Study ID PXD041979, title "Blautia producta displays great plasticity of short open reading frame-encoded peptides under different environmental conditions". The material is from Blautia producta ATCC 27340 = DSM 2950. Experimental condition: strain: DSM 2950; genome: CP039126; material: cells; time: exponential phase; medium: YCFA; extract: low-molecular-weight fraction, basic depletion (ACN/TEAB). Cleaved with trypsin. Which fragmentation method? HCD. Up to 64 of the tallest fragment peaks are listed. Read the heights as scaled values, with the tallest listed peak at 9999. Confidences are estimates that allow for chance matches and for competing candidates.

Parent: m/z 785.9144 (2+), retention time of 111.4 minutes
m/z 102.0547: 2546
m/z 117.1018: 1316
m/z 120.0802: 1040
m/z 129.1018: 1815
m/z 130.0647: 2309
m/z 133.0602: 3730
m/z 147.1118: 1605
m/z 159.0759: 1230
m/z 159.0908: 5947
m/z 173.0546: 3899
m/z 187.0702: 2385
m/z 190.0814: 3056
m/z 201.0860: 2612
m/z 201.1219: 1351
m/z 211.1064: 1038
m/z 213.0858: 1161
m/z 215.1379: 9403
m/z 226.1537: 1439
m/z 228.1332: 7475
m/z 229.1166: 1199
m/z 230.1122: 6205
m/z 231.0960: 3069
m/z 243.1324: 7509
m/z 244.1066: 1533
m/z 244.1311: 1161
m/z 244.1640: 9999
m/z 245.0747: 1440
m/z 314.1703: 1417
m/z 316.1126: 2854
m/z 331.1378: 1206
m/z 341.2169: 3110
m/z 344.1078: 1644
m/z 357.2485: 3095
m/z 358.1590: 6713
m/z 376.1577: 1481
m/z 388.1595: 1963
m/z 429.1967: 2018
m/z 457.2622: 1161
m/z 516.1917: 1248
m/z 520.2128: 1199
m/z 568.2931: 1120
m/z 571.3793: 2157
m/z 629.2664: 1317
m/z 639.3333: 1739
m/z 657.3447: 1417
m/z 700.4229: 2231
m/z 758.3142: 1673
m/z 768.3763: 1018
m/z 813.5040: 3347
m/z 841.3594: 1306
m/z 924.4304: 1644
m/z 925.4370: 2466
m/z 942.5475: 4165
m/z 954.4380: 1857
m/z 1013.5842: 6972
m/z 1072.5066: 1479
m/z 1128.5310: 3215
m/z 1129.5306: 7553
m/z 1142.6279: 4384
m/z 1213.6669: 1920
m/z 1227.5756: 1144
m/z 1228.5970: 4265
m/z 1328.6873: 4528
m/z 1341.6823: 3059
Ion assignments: 102.0547 imm E, 129.1018 y1-18, 147.1118 y1, 159.0759 int DA-28, 187.0702 int DA, 201.0860 int AE, 213.0858 int ET-18, 215.1379 a2, 226.1537 y2-18, 231.0960 int ET, 243.1324 b2, 244.1640 y2, 245.0747 int ED, 314.1703 int AEL, 316.1126 int EDA, 357.2485 y3, 358.1590 b3, 429.1967 b4, 457.2622 int LETL, 571.3793 y5, 700.4229 y6, 758.3142 b7, 813.5040 y7, 942.5475 y8, 1013.5842 y9, 1142.6279 y10, 1213.6669 y11, 1328.6873 y12
What it could be:
1) LEDAEAELETLLPK: 0.99
Modified residues: none | Monoisotopic mass: 1569.8138 Da | Precursor error: +0.3 ppm | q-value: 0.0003 | Protein match: Uncharacterized protein (GXM18_17650, A0ABX6JER7) | Protein positions: 76-89 | Organism: Blautia producta | Measured neutral mass: 1569.814 Da